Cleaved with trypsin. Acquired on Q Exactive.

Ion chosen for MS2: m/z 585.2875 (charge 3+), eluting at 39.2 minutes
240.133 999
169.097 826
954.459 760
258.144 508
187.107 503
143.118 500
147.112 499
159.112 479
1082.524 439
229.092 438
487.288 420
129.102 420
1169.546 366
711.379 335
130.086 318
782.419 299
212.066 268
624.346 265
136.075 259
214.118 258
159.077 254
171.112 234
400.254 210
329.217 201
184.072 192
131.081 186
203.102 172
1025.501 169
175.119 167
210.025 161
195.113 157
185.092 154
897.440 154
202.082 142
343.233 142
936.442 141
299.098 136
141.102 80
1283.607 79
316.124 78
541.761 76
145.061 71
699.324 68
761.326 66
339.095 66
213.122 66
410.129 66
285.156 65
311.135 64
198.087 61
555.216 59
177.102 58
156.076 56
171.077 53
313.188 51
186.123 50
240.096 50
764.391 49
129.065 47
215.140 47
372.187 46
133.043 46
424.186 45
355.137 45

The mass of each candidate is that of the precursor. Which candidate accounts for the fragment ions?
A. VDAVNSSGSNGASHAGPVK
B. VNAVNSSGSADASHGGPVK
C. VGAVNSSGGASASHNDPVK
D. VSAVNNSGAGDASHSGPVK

D fits best. b and y ions matched to peaks: 3 for A, 9 for B, 6 for C and 17 for D.

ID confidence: firm, 99%
Ion assignments:
129.065: int GA
129.102: y1-H2O
130.086: y1-NH3
131.081: int SA-CO
143.118: int AV-CO
145.061: int SG
147.112: y1
159.077: int SA
159.112: a2
169.097: b2-H2O
171.112: int AV
184.072: int NS-H2O
186.123: int VN-CO
187.107: b2
202.082: int NS
214.118: int VN
229.092: int NN
240.133: b3-H2O
258.144: b3
285.156: int AVN
316.124: int NNS
343.233: y3
372.187: int SAVN
400.254: y4
487.288: y5
541.761: y12++
624.346: y6
699.324: y15++
711.379: y7
782.419: y8
897.440: y9
936.442: y10-H2O
954.459: y10
1025.501: y11
1082.524: y12
1169.546: y13
1283.607: y14